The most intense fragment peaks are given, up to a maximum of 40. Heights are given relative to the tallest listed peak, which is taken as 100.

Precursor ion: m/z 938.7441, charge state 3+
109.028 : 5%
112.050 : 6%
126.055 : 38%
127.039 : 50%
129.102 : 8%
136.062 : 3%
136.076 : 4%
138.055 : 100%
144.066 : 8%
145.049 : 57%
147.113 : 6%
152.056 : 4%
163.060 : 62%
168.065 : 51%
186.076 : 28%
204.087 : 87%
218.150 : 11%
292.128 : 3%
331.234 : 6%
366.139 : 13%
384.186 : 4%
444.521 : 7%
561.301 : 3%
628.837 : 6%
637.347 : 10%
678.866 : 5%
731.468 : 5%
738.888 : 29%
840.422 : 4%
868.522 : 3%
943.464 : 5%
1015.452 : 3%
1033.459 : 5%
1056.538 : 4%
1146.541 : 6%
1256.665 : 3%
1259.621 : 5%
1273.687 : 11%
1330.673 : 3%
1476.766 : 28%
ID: YQN(+1540.53)HSTVIIAK (0.90)
Formula: C115H188N18O62 | Theoretical neutral mass: 2813.2111 Da | Precursor error: -0.2 ppm | Explained intensity: 60% | Cleavages seen: 6 of 10 | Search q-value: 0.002 | Observed mass: 2813.210 Da | Residues whose order the peaks leave open: Y1-Q2, S5-I8
Fragment ions:
129.102: y1-H2O
136.076: imm Y
138.055: ox HexNAc fragment
144.066: ox HexNAc fragment
147.113: y1
168.065: ox HexNAc-2H2O
186.076: ox HexNAc-H2O
204.087: ox HexNAc
218.150: y2
292.128: b2
331.234: y3
366.139: ox HexHexNAc
637.347: Y0^2
731.468: y7
738.888: Y1^2
840.422: Y2^2
868.522: y8
943.464: b8
1056.538: b9
1273.687: Y0
1476.766: Y1

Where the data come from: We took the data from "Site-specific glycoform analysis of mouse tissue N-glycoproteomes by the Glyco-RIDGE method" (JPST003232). Organism: Mus musculus. The sample: material: testis. Digestion was done with trypsin. Spectrometer: LTQ Orbitrap Velos.